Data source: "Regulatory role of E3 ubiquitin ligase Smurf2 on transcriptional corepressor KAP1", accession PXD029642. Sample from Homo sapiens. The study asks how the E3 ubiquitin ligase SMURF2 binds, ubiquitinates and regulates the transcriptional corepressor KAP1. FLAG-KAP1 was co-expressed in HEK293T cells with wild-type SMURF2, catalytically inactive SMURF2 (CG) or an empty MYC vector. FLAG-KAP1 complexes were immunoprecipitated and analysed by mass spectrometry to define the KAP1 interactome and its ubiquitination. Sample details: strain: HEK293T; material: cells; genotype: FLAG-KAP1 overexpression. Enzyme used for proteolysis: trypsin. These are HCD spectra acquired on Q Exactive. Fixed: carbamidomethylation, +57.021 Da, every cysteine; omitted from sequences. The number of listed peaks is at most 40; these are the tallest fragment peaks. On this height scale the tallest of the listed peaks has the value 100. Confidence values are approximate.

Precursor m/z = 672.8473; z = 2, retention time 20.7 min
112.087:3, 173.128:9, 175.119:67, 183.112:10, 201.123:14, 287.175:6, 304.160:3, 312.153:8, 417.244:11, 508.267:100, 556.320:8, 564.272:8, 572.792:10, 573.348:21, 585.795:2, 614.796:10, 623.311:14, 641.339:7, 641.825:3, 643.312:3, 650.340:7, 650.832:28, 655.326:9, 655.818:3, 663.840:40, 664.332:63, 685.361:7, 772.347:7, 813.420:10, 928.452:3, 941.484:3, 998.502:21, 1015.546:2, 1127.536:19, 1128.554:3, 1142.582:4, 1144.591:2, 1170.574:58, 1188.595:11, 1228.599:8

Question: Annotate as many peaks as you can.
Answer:
* 175.119 = y1
* 304.160 = y2
* 417.244 = y3
* 573.348 = y4
* 1015.546 = y8
* 508.267 = y8^2
* 1144.591 = y9
* 572.792 = y9^2
* 623.311 = y10^2
* 201.123 = b2
* 643.312 = b6
* 772.347 = b7
* 928.452 = b8
* 1170.574 = b10
* 585.795 = b10^2
* 556.320 = y4-NH3
* 685.361 = y5-NH3
* 813.420 = y6-NH3
* 941.484 = y7-NH3
* 998.502 = y8-NH3
* 1127.536 = y9-NH3
* 564.272 = y9-NH3^2
* 1228.599 = y10-NH3
* 614.796 = y10-NH3^2
* 183.112 = b2-H2O
* 312.153 = b3-H2O
* 173.128 = a2
* 1142.582 = a10
* 663.840 = p-H2O^2
* 664.332 = p-NH3^2
* 112.087 = imm(R-NH3)

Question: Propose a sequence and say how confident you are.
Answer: VTEGQQERLER (confidence 0.99)

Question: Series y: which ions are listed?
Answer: y1, y2, y3, y4, y8, y9 and y10.

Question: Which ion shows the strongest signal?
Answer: Identity of m/z 508.267: y8^2 - the last 8 residues (GQQERLER), charge 2+.

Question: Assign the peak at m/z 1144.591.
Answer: The peak at m/z 1144.591 belongs to y9, i.e. the last 9 residues (EGQQERLER), charge 1+.

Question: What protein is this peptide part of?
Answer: Transcription intermediary factor 1-beta (TRIM28, Q13263), residues 320 to 330.